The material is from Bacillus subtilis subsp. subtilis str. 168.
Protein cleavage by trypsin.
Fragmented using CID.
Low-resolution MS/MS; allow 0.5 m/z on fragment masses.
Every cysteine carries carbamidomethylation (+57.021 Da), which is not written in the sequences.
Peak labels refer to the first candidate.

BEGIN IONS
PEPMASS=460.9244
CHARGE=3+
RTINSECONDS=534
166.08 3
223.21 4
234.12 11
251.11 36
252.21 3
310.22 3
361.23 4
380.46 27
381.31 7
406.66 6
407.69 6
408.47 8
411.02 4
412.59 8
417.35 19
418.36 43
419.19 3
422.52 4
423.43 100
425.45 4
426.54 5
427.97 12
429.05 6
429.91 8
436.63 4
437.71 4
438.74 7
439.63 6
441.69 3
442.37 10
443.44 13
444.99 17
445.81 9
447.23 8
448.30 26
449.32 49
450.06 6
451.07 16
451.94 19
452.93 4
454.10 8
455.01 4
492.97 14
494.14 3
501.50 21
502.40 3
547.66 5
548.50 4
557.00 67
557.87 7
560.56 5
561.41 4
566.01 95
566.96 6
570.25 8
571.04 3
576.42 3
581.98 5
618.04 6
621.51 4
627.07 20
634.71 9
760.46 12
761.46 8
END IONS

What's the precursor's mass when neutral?
1379.751 Da, where the mass equals 3 times (m/z − 1.00728).

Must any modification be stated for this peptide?
No, none to report.

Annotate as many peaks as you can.
223.21 a2 | 251.11 b2 | 412.59 b11(3+) | 423.43 y11(3+) | 444.99 y8(2+) | 447.23 y4 | 501.50 y9(2+) | 557.00 y10-18(2+) | 566.01 y10(2+) | 576.42 y5 | 618.04 b11(2+) | 621.51 b5 | 634.71 y11(2+) | 760.46 y7 | 761.46 y7 iso1

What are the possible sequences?
LHELKPSEGSRK
Assignment confidence: 0.99

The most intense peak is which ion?
m/z 423.43 represents y11(3+), namely the last 11 residues (HELKPSEGSRK), charge 3+.

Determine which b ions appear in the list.
b2, b5 and b11.